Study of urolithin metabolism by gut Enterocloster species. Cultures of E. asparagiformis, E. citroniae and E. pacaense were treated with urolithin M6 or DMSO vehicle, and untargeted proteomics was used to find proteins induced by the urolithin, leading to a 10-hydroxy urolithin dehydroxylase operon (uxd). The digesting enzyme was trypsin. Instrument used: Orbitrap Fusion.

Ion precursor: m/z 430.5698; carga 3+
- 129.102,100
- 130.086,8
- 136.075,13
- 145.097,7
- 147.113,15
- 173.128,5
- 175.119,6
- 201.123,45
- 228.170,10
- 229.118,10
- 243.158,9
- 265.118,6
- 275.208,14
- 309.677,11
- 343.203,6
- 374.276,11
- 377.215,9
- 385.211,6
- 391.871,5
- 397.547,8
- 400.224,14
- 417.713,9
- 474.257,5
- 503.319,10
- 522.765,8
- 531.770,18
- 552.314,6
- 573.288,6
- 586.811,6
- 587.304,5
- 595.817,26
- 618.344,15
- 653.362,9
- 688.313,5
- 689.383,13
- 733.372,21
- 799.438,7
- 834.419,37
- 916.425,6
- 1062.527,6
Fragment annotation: 147.113 (y1 +K), 275.208 (y2 +K), 374.276 (y3 +V), 503.319 (y4 +E), 618.344 (y5 +D), 309.677 (y5^2+), 733.372 (y6 +D), 834.419 (y7 +T), 417.713 (y7^2+), 474.257 (y8^2+ +L), 1062.527 (y9 +D), 531.770 (y9^2+), 595.817 (y10^2+ +K), 397.547 (y10^3+), 228.170 (b2 +VK), 916.425 (b8), 129.102 (y1-H2O), 130.086 (y1-NH3), 243.158 (y4-H2O^2+), 522.765 (y9-H2O^2+), 586.811 (y10-H2O^2+), 587.304 (y10-NH3^2+), 201.123 (internal DL-CO), 229.118 (internal DL)
Rank 1: VKDLTDDEVKK (secure)
PTMs: none
Calculated mass: 1288.6874 Da
Error: +0.1 ppm
Backbone bonds with an ion: 10 of 10
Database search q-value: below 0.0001
Stretches of unproven order: none